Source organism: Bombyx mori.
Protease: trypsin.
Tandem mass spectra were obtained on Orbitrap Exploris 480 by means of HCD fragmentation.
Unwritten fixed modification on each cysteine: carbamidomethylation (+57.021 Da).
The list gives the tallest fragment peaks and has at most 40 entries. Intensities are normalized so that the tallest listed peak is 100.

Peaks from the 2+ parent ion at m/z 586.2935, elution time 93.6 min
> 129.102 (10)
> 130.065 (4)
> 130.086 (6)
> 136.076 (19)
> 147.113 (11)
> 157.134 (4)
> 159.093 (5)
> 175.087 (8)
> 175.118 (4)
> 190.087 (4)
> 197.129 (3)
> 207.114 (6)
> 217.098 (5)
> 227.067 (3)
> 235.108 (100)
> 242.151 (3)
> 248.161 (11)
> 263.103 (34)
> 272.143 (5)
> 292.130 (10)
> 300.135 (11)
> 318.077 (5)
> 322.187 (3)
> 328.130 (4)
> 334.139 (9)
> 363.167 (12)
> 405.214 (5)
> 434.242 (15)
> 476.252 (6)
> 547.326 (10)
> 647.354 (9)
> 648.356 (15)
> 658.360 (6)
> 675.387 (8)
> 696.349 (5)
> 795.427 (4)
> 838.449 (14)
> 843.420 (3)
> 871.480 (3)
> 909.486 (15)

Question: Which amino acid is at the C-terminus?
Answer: It is lysine (K).

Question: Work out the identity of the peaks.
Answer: y(1) at 147.113 | y(2) at 248.161 | y(3) at 434.242 | y(4) at 547.326 | y(5) at 675.387 | y(6) at 838.449 | y(7) at 909.486 | b(2) at 263.103 | b(3) at 334.139 | y(1)-H2O at 129.102 | y(1)-NH3 at 130.086 | y(5)-NH3 at 658.360 | a(2) at 235.108 | int QL at 242.151 | int YQ at 292.130 | int AYQ at 363.167 | int YQL at 405.214 | int AYQL at 476.252 | Imm-Y at 136.076 | Imm-W at 159.093

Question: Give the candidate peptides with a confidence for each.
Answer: DFAYQLWTK
How sure: 99%

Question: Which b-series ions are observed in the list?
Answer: b2 and b3.

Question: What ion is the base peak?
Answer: m/z: 235.108 | Ion: a(2) | Description: the first 2 residues (DF), charge 1+, minus CO

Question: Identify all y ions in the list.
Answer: y1, y2, y3, y4, y5, y6 and y7.

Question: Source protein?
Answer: Low molecular mass lipoprotein PBMHP-6 (P09334), residues 78 to 86; it is shared, with other genes numbering 2.